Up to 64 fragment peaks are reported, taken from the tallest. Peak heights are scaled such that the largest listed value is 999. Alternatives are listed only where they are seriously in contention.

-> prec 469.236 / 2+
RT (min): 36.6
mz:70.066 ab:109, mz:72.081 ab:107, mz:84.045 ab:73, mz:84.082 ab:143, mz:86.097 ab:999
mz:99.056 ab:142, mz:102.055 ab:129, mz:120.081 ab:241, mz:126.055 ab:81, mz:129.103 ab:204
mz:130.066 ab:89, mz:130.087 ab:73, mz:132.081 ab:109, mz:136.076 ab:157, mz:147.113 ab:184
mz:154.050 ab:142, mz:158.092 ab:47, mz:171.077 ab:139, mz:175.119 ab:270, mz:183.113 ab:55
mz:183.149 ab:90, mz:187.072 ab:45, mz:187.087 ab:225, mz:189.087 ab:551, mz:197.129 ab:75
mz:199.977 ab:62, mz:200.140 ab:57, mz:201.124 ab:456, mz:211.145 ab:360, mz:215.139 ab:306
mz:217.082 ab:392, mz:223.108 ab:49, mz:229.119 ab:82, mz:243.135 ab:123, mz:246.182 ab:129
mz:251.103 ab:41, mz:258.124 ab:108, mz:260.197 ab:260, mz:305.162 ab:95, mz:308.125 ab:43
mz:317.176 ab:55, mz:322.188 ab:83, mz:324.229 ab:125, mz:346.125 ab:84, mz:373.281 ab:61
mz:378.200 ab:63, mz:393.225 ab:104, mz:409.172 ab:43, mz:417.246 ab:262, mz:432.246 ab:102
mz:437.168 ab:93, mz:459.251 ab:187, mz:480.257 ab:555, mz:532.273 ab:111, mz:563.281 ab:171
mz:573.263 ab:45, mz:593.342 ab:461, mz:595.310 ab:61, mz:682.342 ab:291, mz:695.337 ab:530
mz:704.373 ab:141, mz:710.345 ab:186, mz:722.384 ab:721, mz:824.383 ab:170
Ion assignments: L/I immonium (86.097), y5 (695.337), a2 (215.139), y1 (175.119), y3 (417.246), y6 (824.383), Y immonium (136.076), E immonium (102.055), b2 (243.135), y4 (532.273), y4-NH3^2 (258.124), E-H2O immonium (84.045), a3 (378.200), y1-NH3 (158.092)
Candidates:
#1 LEYDIER 99%
Formula: C41H64N10O15; Calculated monoisotopic mass: 936.4553 Da; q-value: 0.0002; Precursor neutral mass: 936.457 Da; Order not fixed by the main ion series: I5-E6
Probable second peptide in the scan: SEELSAFR, 2+, precursor 469.73. Ions: b2 (217.082), y2 (322.188), b3 (346.125), y3 (393.225), y4 (480.257), y5 (593.342), y6 (722.384)

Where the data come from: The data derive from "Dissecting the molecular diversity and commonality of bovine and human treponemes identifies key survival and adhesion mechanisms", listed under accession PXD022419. Sample conditions: organism: Treponema phagedenis; material: cell pellet. Protease used: trypsin. Measured on Q Exactive.